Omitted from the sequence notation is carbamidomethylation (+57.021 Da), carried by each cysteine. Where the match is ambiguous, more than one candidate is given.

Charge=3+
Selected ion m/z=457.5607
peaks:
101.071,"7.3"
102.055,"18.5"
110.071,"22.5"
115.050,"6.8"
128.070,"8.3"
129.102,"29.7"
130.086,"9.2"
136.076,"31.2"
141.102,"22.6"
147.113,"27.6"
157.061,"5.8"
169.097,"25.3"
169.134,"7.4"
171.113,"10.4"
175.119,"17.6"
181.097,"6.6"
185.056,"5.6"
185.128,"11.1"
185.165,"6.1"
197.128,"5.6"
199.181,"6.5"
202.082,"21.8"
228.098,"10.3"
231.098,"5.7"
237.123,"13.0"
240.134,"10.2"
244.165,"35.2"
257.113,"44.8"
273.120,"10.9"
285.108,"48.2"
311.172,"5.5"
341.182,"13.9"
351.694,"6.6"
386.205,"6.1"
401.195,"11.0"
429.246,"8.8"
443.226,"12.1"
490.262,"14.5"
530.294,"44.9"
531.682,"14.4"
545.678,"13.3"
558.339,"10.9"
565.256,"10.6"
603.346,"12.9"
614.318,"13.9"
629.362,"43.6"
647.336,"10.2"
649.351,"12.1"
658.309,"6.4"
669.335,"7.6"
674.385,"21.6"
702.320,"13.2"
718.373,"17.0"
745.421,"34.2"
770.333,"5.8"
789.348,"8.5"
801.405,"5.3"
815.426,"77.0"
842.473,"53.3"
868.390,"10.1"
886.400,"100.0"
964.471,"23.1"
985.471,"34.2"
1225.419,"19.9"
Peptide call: none found
Observed mass: 1369.660 Da

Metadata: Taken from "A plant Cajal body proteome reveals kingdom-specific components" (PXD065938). Sample: Nicotiana benthamiana. Sample conditions: material: leaf nuclear fractions and isolated Cajal bodies; extract: fluorescence-activated sorted nuclei and particles, crosslink reversed; method: label-free, Orbitrap Exploris 480, top20 HCD; pooled peak list. Cleaved with trypsin. Fragments with a clear isotope pattern were recalculated as singly charged ions.